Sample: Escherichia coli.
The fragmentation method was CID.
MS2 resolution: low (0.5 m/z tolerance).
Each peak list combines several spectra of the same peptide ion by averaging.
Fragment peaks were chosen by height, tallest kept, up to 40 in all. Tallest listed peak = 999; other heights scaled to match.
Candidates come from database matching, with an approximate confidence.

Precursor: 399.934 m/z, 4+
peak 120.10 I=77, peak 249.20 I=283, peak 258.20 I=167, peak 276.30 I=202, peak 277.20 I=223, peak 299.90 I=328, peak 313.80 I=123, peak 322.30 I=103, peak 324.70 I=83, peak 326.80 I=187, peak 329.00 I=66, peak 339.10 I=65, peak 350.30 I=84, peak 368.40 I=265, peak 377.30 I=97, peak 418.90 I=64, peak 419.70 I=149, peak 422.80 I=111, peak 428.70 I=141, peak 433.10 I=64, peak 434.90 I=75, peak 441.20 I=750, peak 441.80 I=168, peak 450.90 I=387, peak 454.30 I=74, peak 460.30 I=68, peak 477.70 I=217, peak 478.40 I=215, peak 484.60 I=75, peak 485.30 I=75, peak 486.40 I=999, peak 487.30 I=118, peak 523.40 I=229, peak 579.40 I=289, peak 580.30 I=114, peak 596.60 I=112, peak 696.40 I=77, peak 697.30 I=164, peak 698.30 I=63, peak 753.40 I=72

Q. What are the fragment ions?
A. 249.20 is a2 | 258.20 is y2-H2O | 276.30 is y2 | 277.20 is b2 | 324.70 is y8³⁺ | 329.00 is y5²⁺ | 368.40 is y6-H2O²⁺ | 377.30 is y6²⁺ | 422.80 is b6²⁺ | 441.20 is y10³⁺ | 450.90 is y7²⁺ | 486.40 is y8²⁺ | 579.40 is y9²⁺ | 697.30 is b5 | 698.30 is b5 iso1 | 753.40 is y6

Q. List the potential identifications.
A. {"FEYWAM(ox)PHKDEK": "99%"}

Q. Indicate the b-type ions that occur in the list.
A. b2, b5 and b6.

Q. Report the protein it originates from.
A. Protein/nucleic acid deglycase 1 (hchA, P31658), residues 104 to 115.